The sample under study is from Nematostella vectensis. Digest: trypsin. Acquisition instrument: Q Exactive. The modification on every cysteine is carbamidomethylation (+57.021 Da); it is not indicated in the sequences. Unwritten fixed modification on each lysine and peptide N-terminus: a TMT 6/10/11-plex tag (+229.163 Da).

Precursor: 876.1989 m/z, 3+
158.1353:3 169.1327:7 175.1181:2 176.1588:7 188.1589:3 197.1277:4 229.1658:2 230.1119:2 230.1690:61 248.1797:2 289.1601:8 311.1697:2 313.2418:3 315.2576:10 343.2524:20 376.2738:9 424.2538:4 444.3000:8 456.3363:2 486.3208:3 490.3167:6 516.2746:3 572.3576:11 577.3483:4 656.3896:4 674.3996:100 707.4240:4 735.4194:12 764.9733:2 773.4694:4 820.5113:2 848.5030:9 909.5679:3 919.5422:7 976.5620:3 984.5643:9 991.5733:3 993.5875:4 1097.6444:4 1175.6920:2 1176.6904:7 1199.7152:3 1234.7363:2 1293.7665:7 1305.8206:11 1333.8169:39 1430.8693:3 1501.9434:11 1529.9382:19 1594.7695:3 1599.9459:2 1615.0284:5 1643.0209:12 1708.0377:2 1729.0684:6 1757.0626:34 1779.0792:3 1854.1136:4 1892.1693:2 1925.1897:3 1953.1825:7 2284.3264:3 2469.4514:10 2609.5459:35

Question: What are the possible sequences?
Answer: LTQYIAGKPVLNPVPSNK
Conf.: 0.99

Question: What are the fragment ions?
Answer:
ion	m/z
internal PV-CO	169.13
internal PV	197.13
internal TQ	230.11
cleaved tag	230.17
internal NPV	311.17
a1	315.26
b1	343.25
y1	376.27
internal PVLN	424.25
b2	444.30
internal AGK	486.32
y2	490.32
b3	572.36
y3	577.35
y4-H2O	656.39
y4	674.40
b9-NH3^2+	707.42
b4	735.42
y5	773.47
a5	820.51
b5	848.50
b6	919.54
b7	976.56
y7	984.56
y8	1097.64
y10	1293.77
a8	1305.82
b8	1333.82
b9	1430.87
a10	1501.94
b10	1529.94
a11	1615.03
b11	1643.02
y12	1708.04
a12	1729.07
b12	1757.06
y13	1779.08
b13	1854.11
y14	1892.17
a14	1925.19
b14	1953.18
y17	2284.33